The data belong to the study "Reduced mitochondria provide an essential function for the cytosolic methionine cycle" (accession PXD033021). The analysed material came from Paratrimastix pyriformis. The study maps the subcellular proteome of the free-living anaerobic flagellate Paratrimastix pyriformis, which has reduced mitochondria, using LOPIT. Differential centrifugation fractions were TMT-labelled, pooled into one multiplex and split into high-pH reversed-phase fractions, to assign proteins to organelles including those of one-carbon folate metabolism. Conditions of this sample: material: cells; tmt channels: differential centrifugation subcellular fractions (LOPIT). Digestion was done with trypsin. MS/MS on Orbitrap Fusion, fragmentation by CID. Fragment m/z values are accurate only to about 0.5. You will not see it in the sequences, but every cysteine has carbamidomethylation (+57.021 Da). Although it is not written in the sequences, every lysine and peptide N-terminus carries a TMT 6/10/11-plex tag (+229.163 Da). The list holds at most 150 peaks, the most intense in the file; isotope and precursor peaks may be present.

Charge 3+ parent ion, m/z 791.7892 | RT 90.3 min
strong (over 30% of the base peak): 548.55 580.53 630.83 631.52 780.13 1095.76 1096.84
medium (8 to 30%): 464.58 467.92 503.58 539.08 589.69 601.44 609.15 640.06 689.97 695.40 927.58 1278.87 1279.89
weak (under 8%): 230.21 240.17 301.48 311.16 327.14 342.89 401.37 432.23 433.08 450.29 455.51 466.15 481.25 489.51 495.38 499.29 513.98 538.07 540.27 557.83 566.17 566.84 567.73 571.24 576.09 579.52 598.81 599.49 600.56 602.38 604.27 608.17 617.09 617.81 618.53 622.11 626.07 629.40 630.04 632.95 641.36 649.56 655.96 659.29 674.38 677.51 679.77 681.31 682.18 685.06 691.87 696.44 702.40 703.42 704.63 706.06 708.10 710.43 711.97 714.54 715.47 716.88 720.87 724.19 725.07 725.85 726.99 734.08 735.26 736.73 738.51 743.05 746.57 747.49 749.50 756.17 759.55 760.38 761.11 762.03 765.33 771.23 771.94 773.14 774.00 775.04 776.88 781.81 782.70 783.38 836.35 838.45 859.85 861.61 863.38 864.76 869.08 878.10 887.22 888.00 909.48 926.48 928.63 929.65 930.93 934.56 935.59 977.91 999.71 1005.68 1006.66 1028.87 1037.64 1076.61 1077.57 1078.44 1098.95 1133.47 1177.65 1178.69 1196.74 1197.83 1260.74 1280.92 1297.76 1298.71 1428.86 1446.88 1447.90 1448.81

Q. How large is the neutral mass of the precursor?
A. (m/z − 1.00728) × 3 = 2372.346 Da.

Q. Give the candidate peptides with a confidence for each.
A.
#1 APTPVPAAAATTPAPQTPAGK (very high)

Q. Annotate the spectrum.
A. 464.58 (y7 2+); 467.92 (b8 2+); 503.58 (b9 2+); 539.08 (b10 2+); 548.55 (y9 2+); 580.53 (b11-H2O 2+); 589.69 (b11 2+); 598.81 (y10 2+); 601.44 (y4); 602.38 (y4 isotope); 630.83 (b12-H2O 2+); 640.06 (b12 2+); 649.56 (y11 2+); 695.40 (b5); 696.44 (b5 isotope); 702.40 (y5); 703.42 (y5 isotope); 724.19 (b14 2+); 887.22 (b17 2+); 927.58 (y7); 928.63 (y7 isotope); 999.71 (b20 2+); 1077.57 (y9-H2O); 1078.44 (y9-H2O isotope); 1095.76 (y9); 1096.84 (y9 isotope); 1177.65 (b11); 1178.69 (b11 isotope); 1196.74 (y10); 1278.87 (b12); 1279.89 (b12 isotope); 1446.88 (b14); 1447.90 (b14 isotope)

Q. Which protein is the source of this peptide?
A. Uncharacterized protein (PAPYR_10294, A0ABQ8UDI0), residues 136 to 156.

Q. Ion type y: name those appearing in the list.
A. y4, y5, y7, y9, y10 and y11.

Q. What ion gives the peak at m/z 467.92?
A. Assignment for m/z 467.92: b8 2+, i.e. the first 8 residues (APTPVPAA), charge 2+.